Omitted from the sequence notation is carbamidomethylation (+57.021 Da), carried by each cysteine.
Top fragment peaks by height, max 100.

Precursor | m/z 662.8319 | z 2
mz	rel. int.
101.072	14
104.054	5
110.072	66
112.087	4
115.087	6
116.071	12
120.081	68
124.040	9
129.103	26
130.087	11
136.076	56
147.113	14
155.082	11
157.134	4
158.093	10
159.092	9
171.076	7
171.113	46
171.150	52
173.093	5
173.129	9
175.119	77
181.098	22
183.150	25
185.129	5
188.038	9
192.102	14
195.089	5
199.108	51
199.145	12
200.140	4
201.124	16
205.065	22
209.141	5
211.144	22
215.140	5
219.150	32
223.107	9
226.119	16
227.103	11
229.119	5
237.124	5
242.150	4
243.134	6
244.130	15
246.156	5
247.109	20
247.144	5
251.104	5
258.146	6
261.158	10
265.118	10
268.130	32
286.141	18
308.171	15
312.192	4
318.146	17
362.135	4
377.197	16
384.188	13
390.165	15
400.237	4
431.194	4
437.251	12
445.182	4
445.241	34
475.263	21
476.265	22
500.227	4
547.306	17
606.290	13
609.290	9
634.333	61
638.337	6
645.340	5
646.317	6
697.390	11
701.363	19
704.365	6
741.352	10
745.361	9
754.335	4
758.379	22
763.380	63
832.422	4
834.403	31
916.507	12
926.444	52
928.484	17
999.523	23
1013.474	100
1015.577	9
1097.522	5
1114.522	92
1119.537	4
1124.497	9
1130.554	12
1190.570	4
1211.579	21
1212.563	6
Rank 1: IPTSYESAVMAR [0.99]
Molecular formula: C57H93N15O19S
Calculated monoisotopic mass: 1323.6493 Da
Precursor mass error: -0.0 ppm
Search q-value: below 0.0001
From protein: CREG-like beta-barrel domain-containing protein (NCU09088, Q7SFR2)
Position in protein: 34-45
Organism: Neurospora crassa
Measured neutral mass: 1323.649 Da
Annotation:
ion	m/z
M immonium	104.054
R-17 immonium	112.087
Y immonium	136.076
y1-17	158.093
y1	175.119
a2	183.150
b2	211.144
y2	246.156
int(SAV)	258.146
int(PTS-18)	268.130
int(PTS)	286.141
b3	312.192
y3	377.197
y4	476.265
y5	547.306
y11(2+)	606.290
y6	634.333
y7-18	745.361
y7	763.380
y8	926.444
y9	1013.474
y10	1114.522
y11	1211.579

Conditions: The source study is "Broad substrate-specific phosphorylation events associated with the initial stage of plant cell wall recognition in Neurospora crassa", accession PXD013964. In terms of species, the sample is from Neurospora crassa. Experimental condition: strain: FGSC 2489; genotype: wild type; medium: Vogel's salts, pre-grown on 2% sucrose; treatment: cellobiose; dose: 0.5%; time: 2 minute. Digestion was done with trypsin. Source instrument: Q Exactive.